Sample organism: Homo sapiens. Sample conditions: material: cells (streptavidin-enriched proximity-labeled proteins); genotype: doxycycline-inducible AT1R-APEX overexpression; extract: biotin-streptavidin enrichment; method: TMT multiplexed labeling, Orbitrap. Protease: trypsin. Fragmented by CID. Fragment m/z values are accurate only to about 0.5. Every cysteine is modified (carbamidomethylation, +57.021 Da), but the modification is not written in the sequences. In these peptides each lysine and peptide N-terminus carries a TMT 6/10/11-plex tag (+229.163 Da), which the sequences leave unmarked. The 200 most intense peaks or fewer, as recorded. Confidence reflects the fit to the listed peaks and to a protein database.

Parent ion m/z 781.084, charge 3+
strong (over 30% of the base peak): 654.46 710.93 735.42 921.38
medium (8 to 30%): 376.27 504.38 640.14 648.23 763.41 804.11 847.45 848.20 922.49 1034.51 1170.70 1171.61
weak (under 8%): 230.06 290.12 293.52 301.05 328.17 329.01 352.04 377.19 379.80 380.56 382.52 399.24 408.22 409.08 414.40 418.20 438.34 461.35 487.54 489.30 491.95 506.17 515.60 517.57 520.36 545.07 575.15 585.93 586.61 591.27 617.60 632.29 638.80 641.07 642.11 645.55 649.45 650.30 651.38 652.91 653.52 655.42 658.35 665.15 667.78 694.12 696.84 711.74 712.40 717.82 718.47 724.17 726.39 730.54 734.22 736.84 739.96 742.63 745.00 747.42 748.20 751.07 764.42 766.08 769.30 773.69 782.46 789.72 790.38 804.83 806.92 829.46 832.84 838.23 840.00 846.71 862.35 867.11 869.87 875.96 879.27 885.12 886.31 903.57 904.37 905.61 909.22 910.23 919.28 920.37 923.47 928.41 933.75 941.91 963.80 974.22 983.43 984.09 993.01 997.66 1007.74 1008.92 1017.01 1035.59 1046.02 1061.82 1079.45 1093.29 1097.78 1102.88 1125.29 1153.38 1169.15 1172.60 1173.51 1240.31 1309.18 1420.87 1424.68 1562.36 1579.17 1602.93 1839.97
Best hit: YQEIPFYHIWSGSQK (firm)
Modifications: only the fixed ones
Theoretical neutral mass: 2340.2308 Da
Matched intensity: 65%
Organism: Homo sapiens
Ion assignments:
376.27: y1
377.19: y1 M+1
504.38: y2
585.93: b7++
586.61: y8++
591.27: y3
632.29: b3-H2O
648.23: y4
650.30: b3
654.46: b8++
710.93: b9++
718.47: y5-NH3
735.42: y5
763.41: b4
764.42: b4 M+1
804.11: b10++
847.45: b11++
867.11: b12-H2O++
875.96: b12++
903.57: y6-H2O
904.37: y6-NH3
921.38: y6
922.49: y6 M+1
983.43: b14++
1034.51: y7
1035.59: y7 M+1
1170.70: b7